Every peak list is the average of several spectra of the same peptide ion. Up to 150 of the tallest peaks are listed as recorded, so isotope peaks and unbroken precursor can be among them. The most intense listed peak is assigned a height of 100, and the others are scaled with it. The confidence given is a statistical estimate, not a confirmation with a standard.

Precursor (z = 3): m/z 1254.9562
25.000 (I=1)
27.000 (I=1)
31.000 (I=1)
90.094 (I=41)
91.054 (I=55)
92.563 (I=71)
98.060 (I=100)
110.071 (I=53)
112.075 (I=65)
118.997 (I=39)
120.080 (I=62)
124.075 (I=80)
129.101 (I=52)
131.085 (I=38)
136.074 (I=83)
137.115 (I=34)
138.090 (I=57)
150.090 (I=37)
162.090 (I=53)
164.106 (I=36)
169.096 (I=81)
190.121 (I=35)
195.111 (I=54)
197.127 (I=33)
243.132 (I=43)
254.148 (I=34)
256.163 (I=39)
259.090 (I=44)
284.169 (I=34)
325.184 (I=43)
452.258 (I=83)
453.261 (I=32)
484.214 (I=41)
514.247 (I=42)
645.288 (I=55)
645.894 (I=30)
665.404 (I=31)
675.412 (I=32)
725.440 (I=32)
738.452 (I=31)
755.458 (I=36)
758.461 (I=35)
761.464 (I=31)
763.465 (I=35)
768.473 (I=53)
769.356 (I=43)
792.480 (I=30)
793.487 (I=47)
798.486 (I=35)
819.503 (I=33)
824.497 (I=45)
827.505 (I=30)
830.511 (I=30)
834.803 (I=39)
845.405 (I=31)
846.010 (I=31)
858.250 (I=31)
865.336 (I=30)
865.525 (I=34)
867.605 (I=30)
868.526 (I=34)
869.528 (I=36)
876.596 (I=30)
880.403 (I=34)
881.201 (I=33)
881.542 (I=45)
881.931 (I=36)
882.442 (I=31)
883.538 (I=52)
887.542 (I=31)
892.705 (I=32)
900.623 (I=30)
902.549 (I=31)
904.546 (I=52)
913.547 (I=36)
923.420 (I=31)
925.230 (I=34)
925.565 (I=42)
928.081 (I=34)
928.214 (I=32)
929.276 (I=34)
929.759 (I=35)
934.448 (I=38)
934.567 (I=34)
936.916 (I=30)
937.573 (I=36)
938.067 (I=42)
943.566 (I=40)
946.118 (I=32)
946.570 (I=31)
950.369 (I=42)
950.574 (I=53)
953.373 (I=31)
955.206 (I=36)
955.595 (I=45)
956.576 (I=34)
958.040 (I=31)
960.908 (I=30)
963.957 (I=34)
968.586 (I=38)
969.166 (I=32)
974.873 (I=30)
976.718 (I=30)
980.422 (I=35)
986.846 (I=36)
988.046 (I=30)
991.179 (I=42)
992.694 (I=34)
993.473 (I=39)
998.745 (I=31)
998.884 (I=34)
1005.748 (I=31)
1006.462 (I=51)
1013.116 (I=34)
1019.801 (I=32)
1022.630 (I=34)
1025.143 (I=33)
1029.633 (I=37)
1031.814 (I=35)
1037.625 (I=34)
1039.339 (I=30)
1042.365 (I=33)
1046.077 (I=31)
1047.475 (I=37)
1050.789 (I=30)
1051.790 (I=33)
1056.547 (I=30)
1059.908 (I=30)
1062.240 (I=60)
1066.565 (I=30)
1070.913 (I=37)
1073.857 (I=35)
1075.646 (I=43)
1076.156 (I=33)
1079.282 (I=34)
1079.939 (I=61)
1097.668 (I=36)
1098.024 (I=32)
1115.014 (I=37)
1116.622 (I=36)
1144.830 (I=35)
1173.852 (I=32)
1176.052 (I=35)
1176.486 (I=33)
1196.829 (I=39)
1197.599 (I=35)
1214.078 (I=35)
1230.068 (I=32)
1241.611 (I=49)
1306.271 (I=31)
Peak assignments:
110.071	imm. H
129.101	y1-H2O
256.163	b3
284.169	y2
452.258	y4
453.261	y4 isotope
514.247	b5
645.288	b6
769.356	y7
1066.565	y10
1197.599	b12
Candidate sequences:
* AAIEEMLASLPAEWC[Carbamidomethyl]N[Deamidated]IDILVNNAGLALGMEPAHK - 0.20
* AAIEEMLASLPAEWC[Carbamidomethyl]NIDILVNN[Deamidated]AGLALGMEPAHK - 0.20
* AAIEEMLASLPAEWC[Carbamidomethyl]NIDILVN[Deamidated]NAGLALGMEPAHK - 0.20
The doubt is over which residue is modified.

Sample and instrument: The sample was prepared from Escherichia coli. How were the ions fragmented? By HCD.